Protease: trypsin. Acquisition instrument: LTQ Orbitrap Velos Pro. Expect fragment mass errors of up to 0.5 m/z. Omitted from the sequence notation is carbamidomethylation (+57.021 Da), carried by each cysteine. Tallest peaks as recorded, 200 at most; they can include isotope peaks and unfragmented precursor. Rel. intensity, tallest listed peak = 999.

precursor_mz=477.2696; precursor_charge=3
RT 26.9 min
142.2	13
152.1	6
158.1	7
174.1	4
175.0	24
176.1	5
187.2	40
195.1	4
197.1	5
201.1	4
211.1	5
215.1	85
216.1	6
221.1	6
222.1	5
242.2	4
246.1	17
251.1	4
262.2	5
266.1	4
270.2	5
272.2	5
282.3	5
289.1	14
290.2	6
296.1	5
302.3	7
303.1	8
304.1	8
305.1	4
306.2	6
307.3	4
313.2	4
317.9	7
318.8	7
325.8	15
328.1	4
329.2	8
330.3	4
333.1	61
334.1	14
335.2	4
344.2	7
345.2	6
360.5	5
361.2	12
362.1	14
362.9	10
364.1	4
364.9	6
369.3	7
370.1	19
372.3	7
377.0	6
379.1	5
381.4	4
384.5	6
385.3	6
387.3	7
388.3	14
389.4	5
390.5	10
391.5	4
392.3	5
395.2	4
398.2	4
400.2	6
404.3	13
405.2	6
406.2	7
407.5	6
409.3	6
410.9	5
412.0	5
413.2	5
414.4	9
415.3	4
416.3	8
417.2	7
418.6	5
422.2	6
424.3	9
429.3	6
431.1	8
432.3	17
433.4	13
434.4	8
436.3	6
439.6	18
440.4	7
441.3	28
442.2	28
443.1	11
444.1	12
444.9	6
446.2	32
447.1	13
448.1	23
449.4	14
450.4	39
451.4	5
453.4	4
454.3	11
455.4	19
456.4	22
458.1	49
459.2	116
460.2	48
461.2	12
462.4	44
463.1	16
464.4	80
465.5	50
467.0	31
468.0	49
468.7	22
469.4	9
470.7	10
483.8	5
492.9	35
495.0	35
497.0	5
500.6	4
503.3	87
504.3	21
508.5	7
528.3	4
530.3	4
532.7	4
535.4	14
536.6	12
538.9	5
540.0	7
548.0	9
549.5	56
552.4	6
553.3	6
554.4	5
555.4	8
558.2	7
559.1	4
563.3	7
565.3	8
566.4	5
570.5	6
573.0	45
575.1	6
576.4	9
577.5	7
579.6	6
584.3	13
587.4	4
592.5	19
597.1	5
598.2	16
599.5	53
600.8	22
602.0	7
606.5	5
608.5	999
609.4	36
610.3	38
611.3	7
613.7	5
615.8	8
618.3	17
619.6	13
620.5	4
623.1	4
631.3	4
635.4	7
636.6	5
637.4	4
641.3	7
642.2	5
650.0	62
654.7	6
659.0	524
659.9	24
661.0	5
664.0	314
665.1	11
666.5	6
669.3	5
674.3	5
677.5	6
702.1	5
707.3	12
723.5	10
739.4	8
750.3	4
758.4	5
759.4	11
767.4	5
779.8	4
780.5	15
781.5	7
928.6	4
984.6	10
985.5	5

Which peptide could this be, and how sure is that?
{"ITARPPSGFGISAR": "confident, 99%"}

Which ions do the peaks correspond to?
175.0 = y1; 333.1 = y3; 503.3 = y5; 495.0 = y10++; 573.0 = y11++; 608.5 = y12++; 659.0 = y13++; 215.1 = b2; 464.4 = b9++; 492.9 = b10++; 549.5 = b11++; 187.2 = a2; 504.3 = y5 13C

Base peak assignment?
The ion y12++ gives the peak at m/z 608.5; it corresponds to the last 12 residues (ARPPSGFGISAR), charge 2+.